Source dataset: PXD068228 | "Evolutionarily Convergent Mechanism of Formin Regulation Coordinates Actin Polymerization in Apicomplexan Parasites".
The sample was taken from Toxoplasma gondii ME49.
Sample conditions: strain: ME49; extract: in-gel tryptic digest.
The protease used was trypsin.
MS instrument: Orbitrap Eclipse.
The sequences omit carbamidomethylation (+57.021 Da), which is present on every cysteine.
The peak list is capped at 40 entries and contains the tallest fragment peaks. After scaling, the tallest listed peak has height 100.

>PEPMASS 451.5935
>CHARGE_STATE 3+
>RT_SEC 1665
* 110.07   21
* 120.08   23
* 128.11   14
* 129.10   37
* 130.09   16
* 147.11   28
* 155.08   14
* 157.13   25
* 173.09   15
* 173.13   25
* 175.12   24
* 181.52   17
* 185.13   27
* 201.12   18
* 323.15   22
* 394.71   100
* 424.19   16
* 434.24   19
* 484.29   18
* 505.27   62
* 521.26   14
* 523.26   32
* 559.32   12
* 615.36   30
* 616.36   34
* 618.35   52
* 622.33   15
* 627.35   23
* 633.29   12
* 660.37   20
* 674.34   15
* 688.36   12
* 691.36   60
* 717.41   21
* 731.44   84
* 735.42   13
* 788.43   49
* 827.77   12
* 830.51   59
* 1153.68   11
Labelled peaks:
- y1 +R, 175.12
- y4 +TGT, 434.24
- y5 +A, 505.27
- y6 +I, 618.35
- y7 +L, 731.44
- y8 +V, 830.51
- y9²⁺ +H, 484.29
- y12²⁺ +TAN, 627.35
- b2 +VT, 201.12
- b5 +ANH, 523.26
- b6 +V, 622.33
- b7 +L, 735.42
- b7-H2O, 717.41
- a2, 173.13
- int. TA-H2O, 155.08
- int. IA-CO, 157.13
- int. TA, 173.09
- int. IA, 185.13
- int. ANH, 323.15
- int. TANH, 424.19
- H immonium, 110.07
First choice: VTANHVLIATGTR [99%]
Theoretical neutral mass: 1351.7572 Da
Precursor mass error: +1.1 ppm
Explained intensity: 54%
Cleavages seen: 9 of 12
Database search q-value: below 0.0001
Source protein: NADPH-glutathione reductase (TGME49_219130, S8G8P1)
Residues: 261-273